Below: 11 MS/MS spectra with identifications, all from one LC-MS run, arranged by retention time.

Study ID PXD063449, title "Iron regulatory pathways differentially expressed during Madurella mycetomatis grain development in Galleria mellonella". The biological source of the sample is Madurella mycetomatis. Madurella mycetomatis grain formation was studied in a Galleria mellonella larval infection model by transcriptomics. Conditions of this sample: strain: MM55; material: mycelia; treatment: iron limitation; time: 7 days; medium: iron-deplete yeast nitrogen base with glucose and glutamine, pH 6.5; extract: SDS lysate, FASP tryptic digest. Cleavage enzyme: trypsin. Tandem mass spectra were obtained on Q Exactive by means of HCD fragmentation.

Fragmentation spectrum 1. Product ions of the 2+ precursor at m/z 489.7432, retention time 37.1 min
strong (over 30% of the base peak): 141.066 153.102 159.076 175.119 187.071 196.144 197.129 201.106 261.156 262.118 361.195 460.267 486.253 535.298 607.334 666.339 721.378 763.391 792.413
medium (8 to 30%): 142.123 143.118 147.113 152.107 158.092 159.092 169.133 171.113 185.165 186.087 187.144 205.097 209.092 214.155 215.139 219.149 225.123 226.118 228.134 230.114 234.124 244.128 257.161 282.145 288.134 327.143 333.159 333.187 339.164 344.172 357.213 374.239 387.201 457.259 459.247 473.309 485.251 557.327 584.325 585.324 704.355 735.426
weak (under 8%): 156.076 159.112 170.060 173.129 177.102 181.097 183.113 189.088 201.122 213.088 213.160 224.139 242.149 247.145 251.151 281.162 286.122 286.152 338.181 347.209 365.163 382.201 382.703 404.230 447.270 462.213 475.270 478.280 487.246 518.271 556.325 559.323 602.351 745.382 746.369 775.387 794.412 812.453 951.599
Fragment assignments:
| m/z | ion |
|---|---|
| 175.119 | y1 |
| 361.195 | y2 |
| 460.267 | y3 |
| 607.334 | y4 |
| 721.378 | y5 |
| 792.413 | y6 |
| 187.071 | b2 |
| 158.092 | y1-NH3 |
| 344.172 | y2-NH3 |
| 704.355 | y5-NH3 |
| 775.387 | y6-NH3 |
| 159.076 | a2 |
| 230.114 | a3 |
| 333.159 | int(ANF) |
| 159.092 | Imm-W |
Matches:
  GEANFVWR (firm)
Error: -0.1 ppm | Intensity explained: 26% | Precursor neutral mass: 977.472 Da
Apparently also in the isolation window: ITPMGGFVR [z=2] - b2 215.139, y4 478.280, y5 535.298, y6 666.339, y7 763.391

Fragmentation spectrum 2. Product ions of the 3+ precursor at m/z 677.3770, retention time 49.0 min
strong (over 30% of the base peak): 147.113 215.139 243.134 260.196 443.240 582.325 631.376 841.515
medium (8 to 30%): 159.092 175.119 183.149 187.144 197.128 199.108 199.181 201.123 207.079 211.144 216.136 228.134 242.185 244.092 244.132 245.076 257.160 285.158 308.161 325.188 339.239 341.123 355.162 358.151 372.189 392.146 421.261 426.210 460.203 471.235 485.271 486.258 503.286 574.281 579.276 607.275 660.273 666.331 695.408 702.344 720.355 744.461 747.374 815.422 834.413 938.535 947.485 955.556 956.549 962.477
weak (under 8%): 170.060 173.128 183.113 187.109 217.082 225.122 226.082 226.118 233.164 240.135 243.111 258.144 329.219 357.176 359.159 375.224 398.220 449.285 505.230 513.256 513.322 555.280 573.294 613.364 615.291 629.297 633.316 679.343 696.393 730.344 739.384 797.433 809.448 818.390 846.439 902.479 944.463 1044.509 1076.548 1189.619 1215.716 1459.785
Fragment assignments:
| m/z | ion |
|---|---|
| 147.113 | y1 |
| 260.196 | y2 |
| 375.224 | y3 |
| 503.286 | y4 |
| 631.376 | y5 |
| 744.461 | y6 |
| 841.515 | y7 |
| 421.261 | y7++ |
| 955.556 | y8 |
| 1215.716 | y10 |
| 1459.785 | y12 |
| 243.134 | b2 |
| 815.422 | b7 |
| 962.477 | b8 |
| 1189.619 | b10 |
| 242.185 | y2-H2O |
| 485.271 | y4-H2O |
| 486.258 | y4-NH3 |
| 613.364 | y5-H2O |
| 938.535 | y8-NH3 |
| 225.122 | b2-H2O |
| 944.463 | b8-H2O |
| 215.139 | a2 |
| 173.128 | int(IS-CO) |
| 183.113 | int(IS-H2O) |
| 183.149 | int(PI-CO) |
| 201.123 | int(IS) |
| 211.144 | int(PI) |
| 216.136 | int(SK) |
| 217.082 | int(DE-CO) |
| 228.134 | int(LN) |
| 244.092 | int(QD) |
| 245.076 | int(DE) |
| 257.160 | int(KQ) |
| 325.188 | int(LNP) |
| 329.219 | int(ISK) |
| 339.239 | int(PIK) |
| 357.176 | int(QDI) |
| 372.189 | int(KQD) |
| 392.146 | int(DEF) |
| 460.203 | int(SKDE) |
| 505.230 | int(DEFL) |
| 582.325 | int(PIKQD) |
| 695.408 | int(PIKQDI) |
Matches:
  LEISKDEFLNPIKQDIK (firm)
Error: -0.2 ppm | Intensity explained: 61% | Precursor neutral mass: 2029.109 Da

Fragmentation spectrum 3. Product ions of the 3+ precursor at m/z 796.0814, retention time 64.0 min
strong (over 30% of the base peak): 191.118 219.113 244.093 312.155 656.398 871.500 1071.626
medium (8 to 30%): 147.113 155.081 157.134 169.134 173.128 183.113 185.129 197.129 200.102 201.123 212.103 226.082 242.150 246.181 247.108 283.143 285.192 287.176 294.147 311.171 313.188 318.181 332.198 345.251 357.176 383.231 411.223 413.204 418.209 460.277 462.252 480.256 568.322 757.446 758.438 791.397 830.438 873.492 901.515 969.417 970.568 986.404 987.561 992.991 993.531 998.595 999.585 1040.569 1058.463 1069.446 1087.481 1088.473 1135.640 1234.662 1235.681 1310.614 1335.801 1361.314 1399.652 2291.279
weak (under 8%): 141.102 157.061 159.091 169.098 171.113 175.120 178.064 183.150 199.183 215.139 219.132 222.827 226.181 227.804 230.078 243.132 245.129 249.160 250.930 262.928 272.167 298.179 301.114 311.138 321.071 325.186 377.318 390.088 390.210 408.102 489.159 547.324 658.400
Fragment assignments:
| m/z | ion |
|---|---|
| 147.113 | y1 |
| 246.181 | y2 |
| 345.251 | y3 |
| 173.128 | y3++ |
| 460.277 | y4 |
| 656.398 | y6 |
| 757.446 | y7 |
| 998.595 | y10 |
| 1135.640 | y11 |
| 568.322 | y11++ |
| 219.113 | b2 |
| 332.198 | b3 |
| 191.118 | a2 |
| 200.102 | int(AGA) |
| 242.150 | int(IAG) |
| 312.155 | int(PVD) |
| 313.188 | int(AIAG) |
| 383.231 | int(ALTP) |
| 390.088 | int(C(cam)C(cam)S-H2O) |
| 408.102 | int(C(cam)C(cam)S) |
| 411.223 | int(PVDV) |
| 413.204 | int(TPVD) |
Matches:
  FAIAGAIC(cam)C(cam)SVTHGALTPVDVVK (good)
Error: +1.6 ppm | Intensity explained: 38% | Precursor neutral mass: 2385.222 Da

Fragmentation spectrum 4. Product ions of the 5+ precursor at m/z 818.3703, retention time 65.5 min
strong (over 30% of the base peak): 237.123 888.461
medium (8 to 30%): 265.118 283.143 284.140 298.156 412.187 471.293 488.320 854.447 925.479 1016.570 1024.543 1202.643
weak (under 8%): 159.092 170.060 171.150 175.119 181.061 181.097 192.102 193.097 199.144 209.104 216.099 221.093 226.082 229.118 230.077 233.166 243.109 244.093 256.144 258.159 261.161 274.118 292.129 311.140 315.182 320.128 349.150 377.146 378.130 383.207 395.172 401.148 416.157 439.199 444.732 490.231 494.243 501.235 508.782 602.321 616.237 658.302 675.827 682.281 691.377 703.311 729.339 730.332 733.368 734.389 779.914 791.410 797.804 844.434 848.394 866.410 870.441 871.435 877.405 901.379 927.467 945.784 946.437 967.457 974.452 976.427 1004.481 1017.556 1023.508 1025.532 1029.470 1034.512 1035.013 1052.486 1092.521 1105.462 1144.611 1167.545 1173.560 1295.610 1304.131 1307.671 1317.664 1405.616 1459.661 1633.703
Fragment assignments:
| m/z | ion |
|---|---|
| 175.119 | y1 |
| 488.320 | y4 |
| 734.389 | y6 |
| 791.410 | y7 |
| 888.461 | y8 |
| 444.732 | y8++ |
| 508.782 | y9++ |
| 1202.643 | y10 |
| 1317.664 | y11 |
| 1034.512 | y18++ |
| 1173.560 | y20++ |
| 945.784 | y25+++ |
| 265.118 | b2 |
| 412.187 | b3 |
| 703.311 | b5 |
| 471.293 | y4-NH3 |
| 870.441 | y8-H2O |
| 871.435 | y8-NH3 |
| 237.123 | a2 |
| 193.097 | int(GY-CO) |
| 209.104 | int(HA) |
| 216.099 | int(NE-CO) |
| 221.093 | int(GY) |
| 226.082 | int(NE-H2O) |
| 229.118 | int(ID) |
| 230.077 | int(GGD) |
| 233.166 | int(FI-CO) |
| 243.109 | int(QN) |
| 244.093 | int(NE) |
| 261.161 | int(FI) |
| 283.143 | int(YF-CO) |
| 292.129 | int(YQ) |
| 311.140 | int(YF) |
| 315.182 | int(WK) |
| 377.146 | int(GGDF) |
| 401.148 | int(PGMD) |
| 416.157 | int(YDH) |
| 439.199 | int(FYQ) |
| 159.092 | Imm-W |
| 1035.013 | y18++ isotope |
Matches:
  TYFYQNESGYGGDFIYDHAEGDKIDWKPGMDLTVR (good)
Error: -5.4 ppm | Intensity explained: 61% | Precursor neutral mass: 4086.815 Da
Apparently also in the isolation window: VVEPWVAYGYPNLK [z=2] - b2 199.144, y6 691.377, y7 854.447, y8 925.479, y9 1024.543, y11 1307.671

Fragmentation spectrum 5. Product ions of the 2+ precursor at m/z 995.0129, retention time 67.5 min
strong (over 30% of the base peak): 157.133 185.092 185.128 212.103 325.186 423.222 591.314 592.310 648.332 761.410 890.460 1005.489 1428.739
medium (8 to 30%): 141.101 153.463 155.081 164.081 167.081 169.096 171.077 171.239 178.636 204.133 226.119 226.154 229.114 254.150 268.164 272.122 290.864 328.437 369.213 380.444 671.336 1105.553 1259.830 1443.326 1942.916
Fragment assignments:
| m/z | ion |
|---|---|
| 423.222 | y3 |
| 591.314 | y5 |
| 648.332 | y6 |
| 761.410 | y7 |
| 890.460 | y8 |
| 1005.489 | y9 |
| 1428.739 | y13 |
| 185.128 | b2 |
| 268.164 | b3-H2O |
| 369.213 | b4-H2O |
| 157.133 | a2 |
| 141.101 | int(PA-CO) |
| 155.081 | int(GP) |
| 167.081 | int(SP-H2O) |
| 169.096 | int(PA) |
| 185.092 | int(SP) |
| 212.103 | int(PN) |
| 226.119 | int(GPA) |
| 272.122 | int(SSP) |
| 325.186 | int(PNL) |
Matches:
  ALTTSSPNLVDELGPAFEK (good)
Error: +0.5 ppm | Intensity explained: 69% | Precursor neutral mass: 1988.011 Da

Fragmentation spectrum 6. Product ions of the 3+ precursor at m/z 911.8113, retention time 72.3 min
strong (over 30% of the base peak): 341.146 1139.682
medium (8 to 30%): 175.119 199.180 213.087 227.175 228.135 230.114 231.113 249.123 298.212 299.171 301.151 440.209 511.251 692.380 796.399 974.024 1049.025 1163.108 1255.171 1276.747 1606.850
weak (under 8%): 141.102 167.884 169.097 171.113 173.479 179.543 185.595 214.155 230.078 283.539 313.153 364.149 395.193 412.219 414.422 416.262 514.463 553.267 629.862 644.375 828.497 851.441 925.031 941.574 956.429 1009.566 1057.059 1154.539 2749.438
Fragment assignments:
| m/z | ion |
|---|---|
| 175.119 | y1 |
| 416.262 | y3 |
| 644.375 | y5 |
| 828.497 | y7 |
| 941.574 | y8 |
| 1139.682 | y10 |
| 1276.747 | y11 |
| 1606.850 | y14 |
| 974.024 | y17++ |
| 1009.566 | y18++ |
| 629.862 | y11-H2O++ |
| 249.123 | a2 |
| 298.212 | int(LAI) |
| 299.171 | int(QVA) |
| 341.146 | int(PDQ) |
| 511.251 | int(PDQVA) |
Matches:
  EFPDQVAVQLNDTHPTLAIVELQR (good)
Error: -0.5 ppm | Intensity explained: 49% | Precursor neutral mass: 2732.412 Da

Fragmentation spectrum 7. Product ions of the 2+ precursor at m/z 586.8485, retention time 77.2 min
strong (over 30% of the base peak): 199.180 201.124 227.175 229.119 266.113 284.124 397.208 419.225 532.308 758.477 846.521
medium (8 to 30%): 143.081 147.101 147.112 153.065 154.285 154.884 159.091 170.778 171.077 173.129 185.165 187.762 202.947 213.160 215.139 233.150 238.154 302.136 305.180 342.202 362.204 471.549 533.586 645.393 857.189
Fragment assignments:
| m/z | ion |
|---|---|
| 147.112 | y1 |
| 305.180 | y3 |
| 362.204 | y4 |
| 419.225 | y5 |
| 532.308 | y6 |
| 645.393 | y7 |
| 758.477 | y8 |
| 302.136 | b3 |
| 284.124 | b3-H2O |
| 397.208 | b4-H2O |
| 199.180 | int(IL-CO) |
| 215.139 | int(TI) |
| 227.175 | int(IL) |
Matches:
  (ac)-ASTILILGGTGK (firm)
Error: +1.0 ppm | Intensity explained: 49% | Precursor neutral mass: 1171.682 Da

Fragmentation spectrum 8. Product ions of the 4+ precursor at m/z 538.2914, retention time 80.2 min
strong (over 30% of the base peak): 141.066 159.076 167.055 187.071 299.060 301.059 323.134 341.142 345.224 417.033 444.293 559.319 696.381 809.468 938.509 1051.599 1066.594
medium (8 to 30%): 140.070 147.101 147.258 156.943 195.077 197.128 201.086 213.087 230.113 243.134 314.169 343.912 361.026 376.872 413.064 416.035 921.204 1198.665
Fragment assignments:
| m/z | ion |
|---|---|
| 345.224 | y3 |
| 444.293 | y4 |
| 559.319 | y5 |
| 696.381 | y6 |
| 809.468 | y7 |
| 938.509 | y8 |
| 1066.594 | y9 |
| 187.071 | b2 |
| 159.076 | a2 |
| 314.169 | int(LEA) |
Matches:
  GEETQLEAIIKELHDVGLR (good)
Error: -0.7 ppm | Intensity explained: 42% | Precursor neutral mass: 2149.136 Da

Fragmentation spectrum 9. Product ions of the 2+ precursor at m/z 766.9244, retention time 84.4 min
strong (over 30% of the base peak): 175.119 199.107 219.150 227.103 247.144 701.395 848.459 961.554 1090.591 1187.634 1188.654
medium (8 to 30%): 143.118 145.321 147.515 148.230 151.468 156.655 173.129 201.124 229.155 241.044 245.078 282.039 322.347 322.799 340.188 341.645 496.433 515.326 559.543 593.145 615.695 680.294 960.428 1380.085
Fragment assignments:
| m/z | ion |
|---|---|
| 175.119 | y1 |
| 515.326 | y4 |
| 701.395 | y6 |
| 848.459 | y7 |
| 961.554 | y8 |
| 1090.591 | y9 |
| 1187.634 | y10 |
| 247.144 | b2 |
| 219.150 | a2 |
| 199.107 | int(PE-CO) |
| 227.103 | int(PE) |
| 340.188 | int(PEL) |
Matches:
  FVVPELFGENLIR (firm)
Error: -3.7 ppm | Intensity explained: 64% | Precursor neutral mass: 1531.834 Da

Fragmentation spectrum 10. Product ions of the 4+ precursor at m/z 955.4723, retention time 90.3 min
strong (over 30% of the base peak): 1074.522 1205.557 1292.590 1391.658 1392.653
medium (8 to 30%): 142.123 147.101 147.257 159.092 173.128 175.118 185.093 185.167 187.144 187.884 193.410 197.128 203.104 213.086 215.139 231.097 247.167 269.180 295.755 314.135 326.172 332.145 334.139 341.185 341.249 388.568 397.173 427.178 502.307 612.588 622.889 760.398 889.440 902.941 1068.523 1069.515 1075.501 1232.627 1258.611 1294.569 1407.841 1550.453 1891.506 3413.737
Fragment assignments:
| m/z | ion |
|---|---|
| 175.118 | y1 |
| 502.307 | y4 |
| 760.398 | y6 |
| 889.440 | y7 |
| 1074.522 | y9 |
| 1205.557 | y10 |
| 1292.590 | y11 |
| 1391.658 | y12 |
| 215.139 | b2 |
| 197.128 | b2-H2O |
| 326.172 | b3-H2O |
| 187.144 | a2 |
| 185.093 | int(TT-H2O) |
| 203.104 | int(TT) |
| 213.086 | int(TE-H2O) |
| 231.097 | int(TE) |
| 314.135 | int(TET-H2O) |
| 332.145 | int(TET) |
| 159.092 | Imm-W |
| 1392.653 | y12 isotope |
Matches:
  LTETTVPEEAVKDADILVTDTWVSMGQEEEAQKR (good)
Error: +0.9 ppm | Intensity explained: 55% | Precursor neutral mass: 3817.860 Da

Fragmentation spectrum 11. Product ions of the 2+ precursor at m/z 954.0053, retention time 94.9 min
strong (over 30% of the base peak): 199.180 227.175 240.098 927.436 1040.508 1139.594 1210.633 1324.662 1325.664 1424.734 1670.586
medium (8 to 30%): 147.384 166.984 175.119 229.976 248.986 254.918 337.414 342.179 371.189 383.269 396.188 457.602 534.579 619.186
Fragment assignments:
| m/z | ion |
|---|---|
| 175.119 | y1 |
| 927.436 | y8 |
| 1040.508 | y9 |
| 1139.594 | y10 |
| 1210.633 | y11 |
| 1324.662 | y12 |
| 227.175 | b2 |
| 199.180 | a2 |
| 342.179 | int(QVN) |
| 371.189 | int(LEQ) |
| 1325.664 | y12 isotope |
Matches:
  LLEQVNAVLGSFFQGER (good)
Error: +0.6 ppm | Intensity explained: 64% | Precursor neutral mass: 1905.996 Da